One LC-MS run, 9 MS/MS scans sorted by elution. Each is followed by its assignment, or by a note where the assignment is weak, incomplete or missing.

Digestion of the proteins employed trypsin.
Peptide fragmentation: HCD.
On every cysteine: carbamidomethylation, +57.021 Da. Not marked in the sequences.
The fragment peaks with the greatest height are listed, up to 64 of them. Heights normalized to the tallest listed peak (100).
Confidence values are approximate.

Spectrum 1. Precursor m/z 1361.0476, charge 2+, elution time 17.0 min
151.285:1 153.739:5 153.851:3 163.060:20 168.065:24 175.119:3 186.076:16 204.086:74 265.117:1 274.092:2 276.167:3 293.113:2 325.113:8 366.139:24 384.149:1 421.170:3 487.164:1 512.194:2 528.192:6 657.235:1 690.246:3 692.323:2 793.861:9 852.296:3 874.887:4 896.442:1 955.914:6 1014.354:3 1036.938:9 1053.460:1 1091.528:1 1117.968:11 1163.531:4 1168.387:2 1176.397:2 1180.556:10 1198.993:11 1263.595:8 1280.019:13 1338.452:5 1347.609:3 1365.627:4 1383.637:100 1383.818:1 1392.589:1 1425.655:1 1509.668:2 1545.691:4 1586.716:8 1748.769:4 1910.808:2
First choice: YEQLQNETR plus an N-glycan near 1541 Da; its composition is open
Certainty: 0.90
Alternative assignments: none
Fragment annotation: ox HexNAc-2H2O (168.065) | y1 (175.119) | ox HexNAc-H2O (186.076) | ox HexNAc (204.086) | a2 (265.117) | y2 (276.167) | b2 (293.113) | ox HexHexNAc (366.139) | b3 (421.170) | ox Hex2HexNAc (528.192) | Y1(2+) (692.323) | Y2(2+) (793.861) | Y3(2+) (874.887) | Y4(2+) (955.914) | Y5(2+) (1036.938) | Y0 (1180.556) | Y1 (1383.637) | Y2 (1586.716) | Y3 (1748.769) | Y4 (1910.808)

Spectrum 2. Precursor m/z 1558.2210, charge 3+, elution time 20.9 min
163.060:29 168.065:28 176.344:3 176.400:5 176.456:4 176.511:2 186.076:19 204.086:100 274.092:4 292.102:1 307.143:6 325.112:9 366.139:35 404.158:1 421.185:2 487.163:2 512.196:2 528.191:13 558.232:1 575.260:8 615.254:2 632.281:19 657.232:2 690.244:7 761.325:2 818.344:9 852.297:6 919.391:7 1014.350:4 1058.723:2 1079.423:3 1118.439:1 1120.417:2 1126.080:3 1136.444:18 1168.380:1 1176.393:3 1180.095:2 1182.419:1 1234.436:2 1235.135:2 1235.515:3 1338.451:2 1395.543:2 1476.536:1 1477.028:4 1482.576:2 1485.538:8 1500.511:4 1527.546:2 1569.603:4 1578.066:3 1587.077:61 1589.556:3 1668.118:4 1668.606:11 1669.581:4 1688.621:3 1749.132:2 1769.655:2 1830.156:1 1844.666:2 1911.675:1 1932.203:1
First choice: NANGSYTCEECDSSCVGCTGEGPGNCK carrying about 1703 Da of N-glycan of unsettled composition
Certainty: 0.90
Alternative assignments: none
Fragment annotation: ox HexNAc-2H2O (168.065) | ox HexNAc-H2O (186.076) | ox HexNAc (204.086) | y2 (307.143) | ox HexHexNAc (366.139) | y3-17 (404.158) | y3 (421.185) | ox Hex2HexNAc (528.191) | y5-17 (558.232) | y5 (575.260) | y6-17 (615.254) | y6 (632.281) | y7 (761.325) | y8 (818.344) | y9 (919.391) | y10 (1079.423) | y11-18 (1118.439) | Y2(3+) (1126.080) | y11 (1136.444) | Y3(3+) (1180.095) | y21(2+) (1182.419) | y12 (1235.515) | y13 (1395.543) | y14 (1482.576) | Y0(2+) (1485.538) | y15 (1569.603) | Y1(2+) (1587.077) | Y2(2+) (1688.621) | Y3(2+) (1769.655) | y17 (1844.666)

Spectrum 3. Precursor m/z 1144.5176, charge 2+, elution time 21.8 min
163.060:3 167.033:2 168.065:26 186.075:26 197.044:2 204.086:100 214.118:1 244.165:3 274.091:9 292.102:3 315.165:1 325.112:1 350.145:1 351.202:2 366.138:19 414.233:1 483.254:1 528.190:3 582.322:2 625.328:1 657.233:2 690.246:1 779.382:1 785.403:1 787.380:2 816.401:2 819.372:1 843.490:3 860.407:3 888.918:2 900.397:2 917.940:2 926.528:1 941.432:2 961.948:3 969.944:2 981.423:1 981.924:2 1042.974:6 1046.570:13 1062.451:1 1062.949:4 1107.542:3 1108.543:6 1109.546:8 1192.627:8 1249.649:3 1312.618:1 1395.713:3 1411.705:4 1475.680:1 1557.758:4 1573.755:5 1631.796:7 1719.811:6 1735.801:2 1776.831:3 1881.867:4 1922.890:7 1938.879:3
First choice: TVNVSVPK, glycosylated (about 1445 Da of glycan, composition uncertain)
Certainty: 0.90
Alternative assignments: none
Fragment annotation: ox HexNAc-2H2O (168.065) | ox HexNAc-H2O (186.075) | ox HexNAc (204.086) | int VN (214.118) | y2 (244.165) | b3 (315.165) | ox HexHexNAc (366.138) | b4 (414.233) | b5-18 (483.254) | ox Hex2HexNAc (528.190) | b6-18 (582.322) | Y2(2+) (625.328) | Y4(2+) (787.380) | Y0 (843.490) | Y1 (1046.570) | Y1+Fuc (1192.627) | Y2 (1249.649) | Y2+Fuc (1395.713) | Y3 (1411.705) | Y4 (1573.755) | Y5 (1735.801)

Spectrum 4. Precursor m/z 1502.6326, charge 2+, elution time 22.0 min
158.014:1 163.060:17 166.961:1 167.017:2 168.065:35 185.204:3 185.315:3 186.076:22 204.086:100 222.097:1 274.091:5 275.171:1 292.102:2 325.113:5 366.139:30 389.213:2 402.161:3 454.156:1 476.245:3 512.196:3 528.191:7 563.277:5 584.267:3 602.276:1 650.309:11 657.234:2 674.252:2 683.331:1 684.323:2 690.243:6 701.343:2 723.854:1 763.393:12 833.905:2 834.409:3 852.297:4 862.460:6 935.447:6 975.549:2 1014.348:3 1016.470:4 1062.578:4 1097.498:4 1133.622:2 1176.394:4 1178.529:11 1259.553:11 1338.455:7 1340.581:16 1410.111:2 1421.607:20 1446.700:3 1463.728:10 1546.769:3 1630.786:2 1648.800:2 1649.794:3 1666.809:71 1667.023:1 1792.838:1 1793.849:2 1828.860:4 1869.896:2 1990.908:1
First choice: SENASLVLSSSNQK with an N-glycan of about 1541 Da, composition not settled
Certainty: 0.90
Alternative assignments: none
Fragment annotation: ox HexNAc-2H2O (168.065) | ox HexNAc-H2O (186.076) | ox HexNAc (204.086) | y2 (275.171) | ox HexHexNAc (366.139) | y3 (389.213) | b4 (402.161) | y4 (476.245) | ox Hex2HexNAc (528.191) | y5 (563.277) | b6-18 (584.267) | b6 (602.276) | y6 (650.309) | b7-18 (683.331) | b7-17 (684.323) | b7 (701.343) | y7 (763.393) | Y1(2+) (833.905) | Y1(2+) isotope (834.409) | y8 (862.460) | Y2(2+) (935.447) | y9 (975.549) | Y3(2+) (1016.470) | y10 (1062.578) | Y4(2+) (1097.498) | y11 (1133.622) | Y5(2+) (1178.529) | Y0 (1463.728) | Y1 (1666.809) | Y2 (1869.896)

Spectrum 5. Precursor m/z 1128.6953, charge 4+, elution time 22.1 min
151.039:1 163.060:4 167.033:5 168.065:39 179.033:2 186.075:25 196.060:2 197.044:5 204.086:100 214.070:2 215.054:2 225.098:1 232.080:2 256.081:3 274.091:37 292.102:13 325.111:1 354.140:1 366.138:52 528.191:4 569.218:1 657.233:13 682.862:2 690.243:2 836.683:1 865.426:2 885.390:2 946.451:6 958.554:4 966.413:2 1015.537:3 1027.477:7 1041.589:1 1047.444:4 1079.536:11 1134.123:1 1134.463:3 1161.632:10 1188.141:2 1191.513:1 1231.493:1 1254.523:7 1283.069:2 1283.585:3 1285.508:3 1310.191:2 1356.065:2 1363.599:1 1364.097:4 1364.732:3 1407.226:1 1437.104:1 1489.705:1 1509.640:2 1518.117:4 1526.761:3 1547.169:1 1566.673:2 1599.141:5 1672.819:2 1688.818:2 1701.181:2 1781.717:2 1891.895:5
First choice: none found

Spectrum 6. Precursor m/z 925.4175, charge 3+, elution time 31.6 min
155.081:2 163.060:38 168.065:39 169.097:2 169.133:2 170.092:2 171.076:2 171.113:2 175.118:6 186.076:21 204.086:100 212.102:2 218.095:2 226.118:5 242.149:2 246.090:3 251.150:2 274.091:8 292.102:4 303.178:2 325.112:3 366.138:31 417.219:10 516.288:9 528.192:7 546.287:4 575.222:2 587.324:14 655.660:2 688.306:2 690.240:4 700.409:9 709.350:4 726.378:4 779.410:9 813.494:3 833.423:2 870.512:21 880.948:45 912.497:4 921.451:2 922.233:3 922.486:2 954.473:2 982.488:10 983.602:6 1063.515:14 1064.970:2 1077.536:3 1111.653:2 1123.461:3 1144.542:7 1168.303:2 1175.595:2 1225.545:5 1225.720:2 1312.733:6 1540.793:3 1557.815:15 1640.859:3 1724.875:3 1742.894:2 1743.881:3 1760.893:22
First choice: NMSNQLGLLAVNQR carrying about 1216 Da of N-glycan of unsettled composition
Certainty: 0.90
Alternative assignments: none
Fragment annotation: ox HexNAc-2H2O (168.065) | int LG (171.113) | y1 (175.118) | ox HexNAc-H2O (186.076) | ox HexNAc (204.086) | a2 (218.095) | int QL (242.149) | b2 (246.090) | y2 (303.178) | ox HexHexNAc (366.138) | y3 (417.219) | y4 (516.288) | ox Hex2HexNAc (528.192) | b5 (575.222) | y5 (587.324) | b6 (688.306) | y6 (700.409) | Y3(3+) (709.350) | Y0(2+) (779.410) | y7 (813.494) | y8 (870.512) | Y1(2+) (880.948) | b9-17 (954.473) | Y2(2+) (982.488) | y9 (983.602) | Y3(2+) (1063.515) | y10 (1111.653) | Y4(2+) (1144.542) | y12 (1312.733) | Y0 (1557.815) | Y1 (1760.893)

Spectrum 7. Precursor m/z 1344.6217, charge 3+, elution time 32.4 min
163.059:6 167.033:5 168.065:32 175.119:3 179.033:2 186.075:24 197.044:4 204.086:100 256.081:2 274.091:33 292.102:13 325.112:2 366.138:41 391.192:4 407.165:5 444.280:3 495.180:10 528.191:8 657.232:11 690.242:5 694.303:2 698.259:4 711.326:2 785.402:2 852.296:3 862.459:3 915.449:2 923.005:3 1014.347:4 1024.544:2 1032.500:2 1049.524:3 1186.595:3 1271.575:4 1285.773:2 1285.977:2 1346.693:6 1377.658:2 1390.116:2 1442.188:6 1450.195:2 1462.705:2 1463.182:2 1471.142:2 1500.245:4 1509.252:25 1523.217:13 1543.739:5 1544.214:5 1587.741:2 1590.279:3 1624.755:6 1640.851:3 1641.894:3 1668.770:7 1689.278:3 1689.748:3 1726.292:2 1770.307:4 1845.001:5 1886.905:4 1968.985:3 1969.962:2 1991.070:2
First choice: no reliable match

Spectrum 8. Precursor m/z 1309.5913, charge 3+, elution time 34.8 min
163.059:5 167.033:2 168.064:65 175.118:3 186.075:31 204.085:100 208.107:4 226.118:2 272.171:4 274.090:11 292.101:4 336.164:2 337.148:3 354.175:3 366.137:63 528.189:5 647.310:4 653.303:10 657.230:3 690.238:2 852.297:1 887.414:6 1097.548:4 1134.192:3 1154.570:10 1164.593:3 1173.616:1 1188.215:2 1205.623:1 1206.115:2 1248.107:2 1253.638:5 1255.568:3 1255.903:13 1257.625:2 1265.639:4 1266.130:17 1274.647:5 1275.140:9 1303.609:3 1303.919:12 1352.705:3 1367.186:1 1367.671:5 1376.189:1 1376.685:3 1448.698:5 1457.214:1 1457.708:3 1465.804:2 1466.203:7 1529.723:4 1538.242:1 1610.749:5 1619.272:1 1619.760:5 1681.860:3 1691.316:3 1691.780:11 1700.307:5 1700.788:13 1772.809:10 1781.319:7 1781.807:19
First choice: QPQPNVSELVVGPLPHPSYMR, glycosylated (about 1582 Da of glycan, composition uncertain)
Certainty: 0.90
Alternative assignments: none
Fragment annotation: ox HexNAc-2H2O (168.064) | y1 (175.118) | ox HexNAc-H2O (186.075) | ox HexNAc (204.085) | b2-18 (208.107) | b2 (226.118) | b3-18 (336.164) | b3-17 (337.148) | b3 (354.175) | ox HexHexNAc (366.137) | ox Hex2HexNAc (528.189) | b6-17 (647.310) | y5 (653.303) | y7 (887.414) | y9 (1097.548) | y10 (1154.570) | b11-18 (1173.616) | y11 (1253.638) | Y1(2+) (1274.647) | Y1(2+) isotope (1275.140) | y12 (1352.705) | Y2(2+) (1376.189) | Y2(2+) isotope (1376.685) | Y3(2+) (1457.214) | Y3(2+) isotope (1457.708) | Y4(2+) (1538.242) | y15 (1681.860)

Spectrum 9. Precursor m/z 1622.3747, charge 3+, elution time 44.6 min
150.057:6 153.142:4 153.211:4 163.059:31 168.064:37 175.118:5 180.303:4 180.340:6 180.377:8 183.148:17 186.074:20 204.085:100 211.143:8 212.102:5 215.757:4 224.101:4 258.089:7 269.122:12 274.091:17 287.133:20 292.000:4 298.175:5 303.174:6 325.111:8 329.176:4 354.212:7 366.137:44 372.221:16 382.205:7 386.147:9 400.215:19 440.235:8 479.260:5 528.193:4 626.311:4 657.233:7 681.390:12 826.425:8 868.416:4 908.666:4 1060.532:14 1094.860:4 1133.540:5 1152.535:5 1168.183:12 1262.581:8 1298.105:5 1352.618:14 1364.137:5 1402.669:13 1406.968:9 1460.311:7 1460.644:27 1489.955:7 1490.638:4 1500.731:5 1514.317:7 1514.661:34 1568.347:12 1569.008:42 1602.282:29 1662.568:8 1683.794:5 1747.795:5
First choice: SAAGLPIAPCGAIANSLFN[+1864.6342]DSFSLWHQR
Certainty: 0.90
Alternative assignments: none
Fragment annotation: ox HexNAc-2H2O (168.064) | y1 (175.118) | int LP-28 (183.148) | ox HexNAc-H2O (186.074) | ox HexNAc (204.085) | int LP (211.143) | b3-18 (212.102) | int PC (258.089) | b4-18 (269.122) | b4 (287.133) | y2 (303.174) | ox HexHexNAc (366.137) | a5 (372.221) | b5-18 (382.205) | int APCG (386.147) | b5 (400.215) | y3 (440.235) | b6-18 (479.260) | ox Hex2HexNAc (528.193) | y4 (626.311) | b8 (681.390) | y6 (826.425) | y8 (1060.532) | Y0(2+) (1500.731) | Y1(2+) (1602.282)